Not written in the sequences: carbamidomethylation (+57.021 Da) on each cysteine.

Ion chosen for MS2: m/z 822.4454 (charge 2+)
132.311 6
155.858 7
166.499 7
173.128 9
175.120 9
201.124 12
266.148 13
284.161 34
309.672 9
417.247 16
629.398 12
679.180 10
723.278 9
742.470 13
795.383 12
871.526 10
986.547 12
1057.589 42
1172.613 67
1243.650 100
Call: LSTVADADEILVLER
Confidence in the match: very high
Modifications: none | Molecular formula: C71H122N18O26 | Matched intensity: 79% | Bonds covered: 9 of 14 | Source protein: Iron-sulfur clusters transporter ABCB7, mitochondrial (LOC113502724, A0A7E5WHH6) | Precursor neutral mass: 1642.876 Da | Order not shown by the fragments: L1-S2, T3-V4, E9-I10, L11-V12, L13-E14
Assigned peaks: 175.120 (y1 +R) | 417.247 (y3 +LE) | 629.398 (y5 +LV) | 871.526 (y7 +EI) | 986.547 (y8 +D) | 1057.589 (y9 +A) | 1172.613 (y10 +D) | 1243.650 (y11 +A) | 201.124 (b2 +LS) | 284.161 (b3-H2O) | 173.128 (a2)

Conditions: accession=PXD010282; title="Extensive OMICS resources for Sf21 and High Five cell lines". Species in the dataset: Spodoptera frugiperda and Trichoplusia ni. Recorded for this sample: strain: High Five; material: cells; extract: tryptic peptides, high pH reversed-phase prefractionated; method: MaxQuant Andromeda peak list, HCD FTMS. Protease for the digest: trypsin. Multiply charged fragments may be listed at their singly charged m/z, since the data were charge-deconvoluted.